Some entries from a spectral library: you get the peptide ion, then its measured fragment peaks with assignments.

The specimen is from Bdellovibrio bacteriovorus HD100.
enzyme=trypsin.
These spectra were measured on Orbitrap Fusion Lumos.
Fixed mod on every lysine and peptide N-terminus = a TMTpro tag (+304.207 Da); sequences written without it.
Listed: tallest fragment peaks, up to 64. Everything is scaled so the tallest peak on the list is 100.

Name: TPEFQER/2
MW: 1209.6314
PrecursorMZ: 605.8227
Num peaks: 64
226.822 71
227.102 7
230.170 20
232.175 7
276.134 8
287.134 7 y(2)-NH3
305.214 25 intact tag
339.733 5
360.755 22
362.236 7
374.170 7
378.266 9 a(1)
388.289 9
392.246 12
398.163 7
406.261 47 b(1)
418.298 6
425.275 8
432.222 6 y(3)
451.319 23
502.229 7
510.293 8
555.983 6
562.374 7
578.310 16
579.286 42 y(4)
583.809 8
584.664 17
590.393 16
599.670 8
631.272 8
632.356 49 b(3)
679.357 14
691.852 27
712.388 11
747.399 9
750.394 11
771.328 9
779.430 19 b(4)
788.348 20 y(6)-NH3
795.920 9
797.427 8
798.435 10
805.381 53 y(6)
827.438 53
828.438 66
828.941 82
907.478 7 b(5)
966.467 11
981.474 10
1032.477 17
1036.494 19
1049.500 92
1051.499 71
1052.506 71
1053.511 73
1054.517 84
1055.516 100
1136.649 9
1223.572 6
1225.590 10
1227.588 8
1237.709 6
1238.711 7
Assignment confidence: very likely